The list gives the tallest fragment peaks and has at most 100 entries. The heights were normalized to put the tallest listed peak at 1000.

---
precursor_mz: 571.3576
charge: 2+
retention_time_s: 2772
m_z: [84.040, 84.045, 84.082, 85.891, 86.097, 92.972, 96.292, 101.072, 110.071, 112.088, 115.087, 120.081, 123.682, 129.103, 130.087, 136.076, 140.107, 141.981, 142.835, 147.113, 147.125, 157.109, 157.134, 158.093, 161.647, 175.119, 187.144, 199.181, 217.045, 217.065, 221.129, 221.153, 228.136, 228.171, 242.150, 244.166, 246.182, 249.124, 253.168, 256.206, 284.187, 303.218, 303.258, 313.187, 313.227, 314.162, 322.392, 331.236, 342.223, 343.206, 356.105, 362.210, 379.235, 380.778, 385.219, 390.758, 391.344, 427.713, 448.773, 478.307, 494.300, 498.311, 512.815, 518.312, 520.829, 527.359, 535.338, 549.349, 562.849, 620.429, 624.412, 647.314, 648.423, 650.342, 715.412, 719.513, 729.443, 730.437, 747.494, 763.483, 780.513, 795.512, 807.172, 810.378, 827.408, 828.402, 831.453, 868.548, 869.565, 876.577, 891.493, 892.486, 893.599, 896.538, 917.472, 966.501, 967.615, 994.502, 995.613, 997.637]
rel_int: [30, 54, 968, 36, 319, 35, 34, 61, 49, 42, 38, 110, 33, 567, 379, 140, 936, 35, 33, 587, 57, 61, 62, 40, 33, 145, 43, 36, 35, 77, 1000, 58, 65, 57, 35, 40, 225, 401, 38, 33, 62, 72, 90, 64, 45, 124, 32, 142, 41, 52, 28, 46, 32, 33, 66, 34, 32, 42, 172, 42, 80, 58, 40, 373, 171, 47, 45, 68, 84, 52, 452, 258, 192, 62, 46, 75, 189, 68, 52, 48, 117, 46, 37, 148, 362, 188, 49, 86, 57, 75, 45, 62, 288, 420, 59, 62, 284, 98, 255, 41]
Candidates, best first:
1) TFLRPPK[+56.0262]VK (0.90)
PTMs: propionylation on K7
Molecular formula: C55H92N14O12
Theoretical neutral mass: 1140.7019 Da
Mass error: -1.1 ppm
Explained intensity: 58%
Taxon: Homo sapiens
Measured neutral mass: 1140.701 Da
What each peak is:
ion	m/z
imm K-17	84.08
imm L/I	86.10
imm R-17	112.09
imm F	120.08
y1-18	129.10
y1-17	130.09
y1	147.11
a2	221.13
y2-18	228.17
y2	246.18
b2	249.12
b3	362.21
internal PPK[+56.0262]	379.24
y6^2	390.76
b7^2	448.77
internal PPK[+56.0262]V	478.31
b8^2	498.31
b4	518.31
y8^2	520.83
y4	527.36
internal RPPK[+56.0262]	535.34
prec-17^2	562.85
y5	624.41
y6-17	763.48
y6	780.51
a7	868.55
y7-17	876.58
y7	893.60
b7	896.54
a8	967.62
b8	995.61

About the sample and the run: Biological source: Homo sapiens. Conditions of this sample: strain: U2OS; material: cells (histone gel bands from total extract). Digestion was done with trypsin. MS instrument: Q Exactive HF | fragmentation: HCD.